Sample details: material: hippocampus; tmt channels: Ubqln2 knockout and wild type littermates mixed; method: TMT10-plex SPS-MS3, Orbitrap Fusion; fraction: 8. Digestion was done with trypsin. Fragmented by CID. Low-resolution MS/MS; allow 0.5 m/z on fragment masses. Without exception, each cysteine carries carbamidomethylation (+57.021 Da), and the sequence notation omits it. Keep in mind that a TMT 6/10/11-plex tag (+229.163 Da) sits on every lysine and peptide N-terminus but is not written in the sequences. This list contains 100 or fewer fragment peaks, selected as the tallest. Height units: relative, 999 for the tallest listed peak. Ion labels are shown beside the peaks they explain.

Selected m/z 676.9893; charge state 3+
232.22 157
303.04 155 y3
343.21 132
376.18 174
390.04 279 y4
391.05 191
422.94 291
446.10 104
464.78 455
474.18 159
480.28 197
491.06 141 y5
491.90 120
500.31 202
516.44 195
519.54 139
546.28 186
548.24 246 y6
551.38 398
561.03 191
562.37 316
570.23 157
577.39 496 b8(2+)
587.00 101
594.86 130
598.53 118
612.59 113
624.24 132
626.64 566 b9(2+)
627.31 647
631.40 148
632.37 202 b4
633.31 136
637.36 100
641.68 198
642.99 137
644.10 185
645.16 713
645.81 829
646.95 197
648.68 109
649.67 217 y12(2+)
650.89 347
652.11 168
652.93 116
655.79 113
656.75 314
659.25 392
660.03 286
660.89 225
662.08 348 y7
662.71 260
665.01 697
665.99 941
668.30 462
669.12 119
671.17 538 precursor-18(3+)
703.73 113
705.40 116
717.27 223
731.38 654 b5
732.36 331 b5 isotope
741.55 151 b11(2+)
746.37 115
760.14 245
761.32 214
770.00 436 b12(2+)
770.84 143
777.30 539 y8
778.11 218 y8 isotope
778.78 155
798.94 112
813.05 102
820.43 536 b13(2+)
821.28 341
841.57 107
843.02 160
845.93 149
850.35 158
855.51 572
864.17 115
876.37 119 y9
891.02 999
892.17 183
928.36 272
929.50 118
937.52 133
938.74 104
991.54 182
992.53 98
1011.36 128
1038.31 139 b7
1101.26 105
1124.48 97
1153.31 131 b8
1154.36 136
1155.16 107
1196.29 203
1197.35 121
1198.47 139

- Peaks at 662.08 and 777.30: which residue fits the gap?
  Gap of 115.22 observed, consistent with residue mass 115.03 for aspartate (D).

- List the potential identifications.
  TTEAVCFDVDNGTSAGR
Posterior probability: 99%

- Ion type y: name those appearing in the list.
  y3, y4, y5, y6, y7, y8, y9 and y12.